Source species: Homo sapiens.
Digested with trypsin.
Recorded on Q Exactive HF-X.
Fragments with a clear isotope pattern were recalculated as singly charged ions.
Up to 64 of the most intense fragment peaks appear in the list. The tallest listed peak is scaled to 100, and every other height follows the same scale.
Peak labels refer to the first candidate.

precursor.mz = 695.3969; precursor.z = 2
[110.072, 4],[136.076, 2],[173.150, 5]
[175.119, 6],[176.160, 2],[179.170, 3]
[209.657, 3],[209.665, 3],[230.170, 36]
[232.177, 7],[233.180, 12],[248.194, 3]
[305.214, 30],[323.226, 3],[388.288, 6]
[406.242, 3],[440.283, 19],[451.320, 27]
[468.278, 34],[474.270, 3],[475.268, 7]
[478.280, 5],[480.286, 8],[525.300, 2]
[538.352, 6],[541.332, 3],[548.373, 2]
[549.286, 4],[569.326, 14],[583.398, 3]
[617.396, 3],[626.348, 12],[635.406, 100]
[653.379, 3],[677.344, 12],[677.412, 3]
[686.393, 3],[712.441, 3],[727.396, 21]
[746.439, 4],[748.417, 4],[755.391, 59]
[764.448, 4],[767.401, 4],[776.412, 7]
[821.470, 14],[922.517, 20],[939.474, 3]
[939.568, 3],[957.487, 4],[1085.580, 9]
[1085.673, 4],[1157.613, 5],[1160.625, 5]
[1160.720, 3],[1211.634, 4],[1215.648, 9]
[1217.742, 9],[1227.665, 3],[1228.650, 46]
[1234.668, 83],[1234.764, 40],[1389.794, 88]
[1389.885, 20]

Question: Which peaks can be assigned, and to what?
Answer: {"451.32": "y1", "538.35": "y2", "635.41": "y3", "764.45": "y4", "821.47": "y5", "922.52": "y6", "468.28": "b1", "569.33": "b2", "626.35": "b3", "755.39": "b4", "939.47": "b6", "617.40": "y3-H2O", "746.44": "y4-H2O", "440.28": "a1", "541.33": "a2", "727.40": "a4", "686.39": "prec-H2O++", "1389.79": "prec", "136.08": "imm Y", "305.21": "tag ion"}

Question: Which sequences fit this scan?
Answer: (tmtpro)-YTGEPSK(tmtpro), confident

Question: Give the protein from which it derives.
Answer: Glutathione S-transferase 3, mitochondrial (MGST3, O14880), residues 105 to 111.

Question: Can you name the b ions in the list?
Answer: b1, b2, b3, b4 and b6.

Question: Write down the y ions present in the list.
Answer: y1, y2, y3, y4, y5 and y6.